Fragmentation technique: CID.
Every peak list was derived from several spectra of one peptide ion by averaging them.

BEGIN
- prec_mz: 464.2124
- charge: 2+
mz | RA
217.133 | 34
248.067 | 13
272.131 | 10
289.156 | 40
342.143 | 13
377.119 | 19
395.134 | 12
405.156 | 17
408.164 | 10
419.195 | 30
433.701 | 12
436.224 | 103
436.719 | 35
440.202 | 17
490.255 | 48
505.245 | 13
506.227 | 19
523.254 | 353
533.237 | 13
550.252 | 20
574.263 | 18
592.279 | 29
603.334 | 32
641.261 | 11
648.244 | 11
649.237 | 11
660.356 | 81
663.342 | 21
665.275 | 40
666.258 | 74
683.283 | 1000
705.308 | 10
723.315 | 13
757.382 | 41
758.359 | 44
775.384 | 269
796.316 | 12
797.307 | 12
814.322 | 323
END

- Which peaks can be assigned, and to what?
  a2	217.133
int C[Carbamidomethyl]S	248.067
y3-NH3	272.131
y3	289.156
y6(2+)	342.143
int C[Carbamidomethyl]SF-H2O	377.119
int C[Carbamidomethyl]SF	395.134
b3	405.156
y4-NH3	419.195
y4	436.224
y5-H2O	505.245
y5-NH3	506.227
y5	523.254
y6-H2O	665.275
y6-NH3	666.258
y6	683.283
y7-H2O	796.316
y7-H2O+i	797.307
y7	814.322

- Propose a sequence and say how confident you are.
  LMC[Carbamidomethyl]SFGGR
Confidence in the match: high